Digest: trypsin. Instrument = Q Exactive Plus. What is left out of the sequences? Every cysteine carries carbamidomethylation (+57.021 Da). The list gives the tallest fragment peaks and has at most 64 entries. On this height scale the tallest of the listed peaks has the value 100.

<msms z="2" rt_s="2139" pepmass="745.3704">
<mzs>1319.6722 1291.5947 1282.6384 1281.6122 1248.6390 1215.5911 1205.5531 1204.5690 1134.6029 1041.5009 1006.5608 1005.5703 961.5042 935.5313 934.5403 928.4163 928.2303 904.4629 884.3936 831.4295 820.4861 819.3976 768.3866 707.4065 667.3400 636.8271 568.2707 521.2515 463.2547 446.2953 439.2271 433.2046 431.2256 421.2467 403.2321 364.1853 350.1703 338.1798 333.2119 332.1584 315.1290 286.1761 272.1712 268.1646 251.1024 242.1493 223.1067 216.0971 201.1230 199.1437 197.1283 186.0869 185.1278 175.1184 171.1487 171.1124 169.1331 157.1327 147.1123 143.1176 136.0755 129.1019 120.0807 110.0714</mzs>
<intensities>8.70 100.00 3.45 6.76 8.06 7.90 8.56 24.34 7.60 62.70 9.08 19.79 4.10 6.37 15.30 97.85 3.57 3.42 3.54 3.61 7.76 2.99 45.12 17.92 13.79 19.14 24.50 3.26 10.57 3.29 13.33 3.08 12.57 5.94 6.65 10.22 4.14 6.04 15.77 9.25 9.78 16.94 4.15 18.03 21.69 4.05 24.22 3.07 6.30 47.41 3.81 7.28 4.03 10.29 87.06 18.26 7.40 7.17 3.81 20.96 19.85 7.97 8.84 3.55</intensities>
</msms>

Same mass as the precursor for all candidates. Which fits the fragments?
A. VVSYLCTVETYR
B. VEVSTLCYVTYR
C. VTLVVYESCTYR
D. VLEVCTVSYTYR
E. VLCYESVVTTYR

A
How many b and y ions does each candidate match? 13 for A, 3 for B, 4 for C, 3 for D and 3 for E.

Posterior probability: 0.99
Assignments: y10 = 1291.5947, y7 = 928.4163, a2 = 171.1487, y8 = 1041.5009, b2 = 199.1437, y6 = 768.3866, y4 = 568.2707, y9 = 1204.5690, int(SY-CO) = 223.1067, int(SY) = 251.1024, Imm-Y = 136.0755, b3-H2O = 268.1646, b3 = 286.1761, y5 = 667.3400, y3 = 439.2271, b4-H2O = 431.2256, int(VSYL) = 463.2547, y1 = 175.1184, int(SYL) = 364.1853, int(VSY-H2O) = 332.1584, int(TV) = 201.1230, y2 = 338.1798, int(VSY) = 350.1703, b8-H2O = 904.4629, y8^2+ = 521.2515